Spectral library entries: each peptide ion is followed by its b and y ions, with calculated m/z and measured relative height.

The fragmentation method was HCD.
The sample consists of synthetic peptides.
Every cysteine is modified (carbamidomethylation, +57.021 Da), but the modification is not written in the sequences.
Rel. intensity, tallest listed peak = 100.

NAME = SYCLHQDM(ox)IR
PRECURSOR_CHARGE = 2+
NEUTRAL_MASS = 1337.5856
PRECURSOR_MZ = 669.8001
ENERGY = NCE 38
mz = 175.119; int = 93; id = y1 / mz = 251.103; int = 79; id = b2 / mz = 288.203; int = 30; id = y2 / mz = 408.195; int = 72; id = y6^2 / mz = 411.133; int = 100; id = b3 /
mz = 435.238; int = 33; id = y3 / mz = 464.737; int = 7; id = y7^2 / mz = 524.217; int = 3; id = b4 / mz = 544.752; int = 19; id = y8^2 / mz = 550.265; int = 35; id = y4 /
mz = 626.284; int = 10; id = y9^2 / mz = 661.276; int = 24; id = b5 / mz = 678.324; int = 88; id = y5 / mz = 789.335; int = 10; id = b6 / mz = 815.383; int = 74; id = y6 /
mz = 904.362; int = 16; id = b7 / mz = 928.467; int = 26; id = y7 / mz = 1088.498; int = 14; id = y8

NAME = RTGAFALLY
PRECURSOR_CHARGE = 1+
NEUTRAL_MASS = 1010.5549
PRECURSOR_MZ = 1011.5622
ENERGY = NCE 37
mz = 258.156; int = 52; id = b2 / mz = 295.165; int = 43; id = y2 / mz = 315.178; int = 43; id = b3 / mz = 533.283; int = 59; id = b5 / mz = 604.320; int = 92; id = b6 /
mz = 717.404; int = 66; id = b7 / mz = 830.488; int = 100; id = b8

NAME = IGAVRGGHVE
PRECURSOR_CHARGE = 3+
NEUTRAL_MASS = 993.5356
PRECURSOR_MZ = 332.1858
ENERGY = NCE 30
mz = 148.060; int = 72; id = y1 / mz = 171.113; int = 14; id = b2 / mz = 247.129; int = 82; id = y2 / mz = 249.163; int = 6; id = b5^2 / mz = 327.670; int = 2; id = y6^2 /
mz = 374.714; int = 2; id = b8^2 / mz = 384.188; int = 6; id = y3 / mz = 412.722; int = 13; id = y8^2 / mz = 441.233; int = 100; id = y9^2 / mz = 611.362; int = 3; id = b7 /
mz = 654.332; int = 7; id = y6 / mz = 748.421; int = 2; id = b8 / mz = 753.400; int = 8; id = y7

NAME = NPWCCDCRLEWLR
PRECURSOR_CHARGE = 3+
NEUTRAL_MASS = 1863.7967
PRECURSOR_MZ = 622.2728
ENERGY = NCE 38
mz = 175.119; int = 43; id = y1 / mz = 212.103; int = 3; id = b2 / mz = 288.203; int = 5; id = y2 / mz = 398.182; int = 5; id = b3 / mz = 474.282; int = 18; id = y3 /
mz = 516.774; int = 84; id = y7^2 / mz = 574.287; int = 10; id = y8^2 / mz = 603.325; int = 8; id = y4 / mz = 654.303; int = 30; id = y9^2 / mz = 716.409; int = 12; id = y5 /
mz = 734.318; int = 100; id = y10^2 / mz = 827.358; int = 38; id = y11^2 / mz = 875.884; int = 5; id = y12^2

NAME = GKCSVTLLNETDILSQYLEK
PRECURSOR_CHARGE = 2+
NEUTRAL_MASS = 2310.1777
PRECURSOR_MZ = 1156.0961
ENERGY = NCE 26
mz = 346.154; int = 14; id = b3 / mz = 389.239; int = 19; id = y3 / mz = 532.255; int = 55; id = b5 / mz = 552.303; int = 39; id = y4 / mz = 633.302; int = 23; id = b6 /
mz = 746.387; int = 47; id = b7 / mz = 767.393; int = 66; id = y6 / mz = 859.471; int = 100; id = b8 / mz = 880.477; int = 27; id = y7 / mz = 1083.043; int = 20; id = b19^2 /
mz = 1127.585; int = 17; id = y19^2 / mz = 1209.636; int = 21; id = y10 / mz = 1318.631; int = 19; id = b12 / mz = 1338.679; int = 43; id = y11 / mz = 1452.722; int = 63; id = y12 /
mz = 1565.806; int = 22; id = y13

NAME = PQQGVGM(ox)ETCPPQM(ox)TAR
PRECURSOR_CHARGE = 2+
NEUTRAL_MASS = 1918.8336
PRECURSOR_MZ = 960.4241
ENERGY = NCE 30
mz = 175.119; int = 10; id = y1 / mz = 226.119; int = 51; id = b2 / mz = 246.156; int = 9; id = y2 / mz = 347.204; int = 9; id = y3 / mz = 354.177; int = 44; id = b3 /
mz = 411.199; int = 20; id = b4 / mz = 494.239; int = 9; id = y4 / mz = 510.267; int = 30; id = b5 / mz = 567.289; int = 4; id = b6 / mz = 714.324; int = 5; id = b7 /
mz = 719.350; int = 12; id = y6 / mz = 816.403; int = 100; id = y7 / mz = 843.367; int = 9; id = b8 / mz = 847.868; int = 14; id = y15^2 / mz = 911.898; int = 7; id = y16^2 /
mz = 944.414; int = 8; id = b9 / mz = 976.434; int = 24; id = y8 / mz = 1077.482; int = 17; id = y9 / mz = 1104.445; int = 21; id = b10 / mz = 1206.524; int = 15; id = y10 /
mz = 1353.560; int = 5; id = y11 / mz = 1410.581; int = 20; id = y12 / mz = 1509.649; int = 4; id = y13 / mz = 1566.671; int = 12; id = y14 / mz = 1694.729; int = 4; id = y15

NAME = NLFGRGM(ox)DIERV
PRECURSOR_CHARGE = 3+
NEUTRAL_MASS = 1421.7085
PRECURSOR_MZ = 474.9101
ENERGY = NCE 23
mz = 118.086; int = 1; id = y1 / mz = 228.134; int = 8; id = b2 / mz = 274.187; int = 1; id = y2 / mz = 375.203; int = 2; id = b3 / mz = 403.230; int = 2; id = y3 /
mz = 496.253; int = 1; id = y8^2 / mz = 516.314; int = 2; id = y4 / mz = 524.764; int = 22; id = y9^2 / mz = 598.298; int = 100; id = y10^2 / mz = 631.341; int = 1; id = y5 /
mz = 654.840; int = 4; id = y11^2

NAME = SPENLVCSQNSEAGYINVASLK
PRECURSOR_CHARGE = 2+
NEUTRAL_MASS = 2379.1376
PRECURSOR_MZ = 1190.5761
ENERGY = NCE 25
mz = 147.113; int = 4; id = y1 / mz = 185.092; int = 3; id = b2 / mz = 260.197; int = 11; id = y2 / mz = 314.135; int = 4; id = b3 / mz = 347.229; int = 30; id = y3 /
mz = 418.266; int = 44; id = y4 / mz = 428.178; int = 14; id = b4 / mz = 517.334; int = 11; id = y5 / mz = 541.262; int = 49; id = b5 / mz = 631.377; int = 54; id = y6 /
mz = 640.330; int = 61; id = b6 / mz = 744.461; int = 31; id = y7 / mz = 800.361; int = 22; id = b7 / mz = 887.393; int = 5; id = b8 / mz = 907.525; int = 13; id = y8 /
mz = 964.546; int = 44; id = y9 / mz = 1015.451; int = 16; id = b9 / mz = 1035.583; int = 40; id = y10 / mz = 1129.494; int = 11; id = b10 / mz = 1147.060; int = 11; id = y21^2 /
mz = 1164.626; int = 22; id = y11 / mz = 1251.658; int = 33; id = y12 / mz = 1345.569; int = 11; id = b12 / mz = 1365.701; int = 33; id = y13 / mz = 1416.606; int = 14; id = b13 /
mz = 1493.759; int = 17; id = y14 / mz = 1580.792; int = 46; id = y15 / mz = 1636.691; int = 6; id = b15 / mz = 1740.822; int = 100; id = y16 / mz = 1749.775; int = 20; id = b16 /
mz = 1839.891; int = 33; id = y17 / mz = 1952.975; int = 10; id = y18 / mz = 1962.886; int = 13; id = b18

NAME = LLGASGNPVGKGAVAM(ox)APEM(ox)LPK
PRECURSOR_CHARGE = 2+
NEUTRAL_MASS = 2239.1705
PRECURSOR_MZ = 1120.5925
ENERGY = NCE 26
mz = 244.166; int = 90; id = y2 / mz = 284.197; int = 12; id = b3 / mz = 357.250; int = 25; id = y3 / mz = 504.285; int = 33; id = y4 / mz = 613.330; int = 58; id = b7 /
mz = 710.383; int = 12; id = b8 / mz = 730.380; int = 95; id = y6 / mz = 801.417; int = 54; id = y7 / mz = 809.452; int = 52; id = b9 / mz = 814.431; int = 36; id = y16^2 /
mz = 866.473; int = 19; id = b10 / mz = 899.963; int = 20; id = y18^2 / mz = 942.471; int = 23; id = b20^2 / mz = 943.479; int = 44; id = y19^2 / mz = 948.453; int = 35; id = y8 /
mz = 994.568; int = 55; id = b11 / mz = 999.013; int = 57; id = b21^2 / mz = 1007.508; int = 56; id = y21^2 / mz = 1019.490; int = 51; id = y9 / mz = 1051.589; int = 15; id = b12 /
mz = 1118.558; int = 32; id = y10 / mz = 1189.596; int = 13; id = y11 / mz = 1221.695; int = 58; id = b14 / mz = 1246.617; int = 100; id = y12 / mz = 1292.732; int = 16; id = b15 /
mz = 1431.733; int = 59; id = y14 / mz = 1439.767; int = 16; id = b16 / mz = 1510.805; int = 70; id = b17 / mz = 1627.855; int = 51; id = y16 / mz = 1736.900; int = 19; id = b19 /
mz = 1997.019; int = 16; id = b21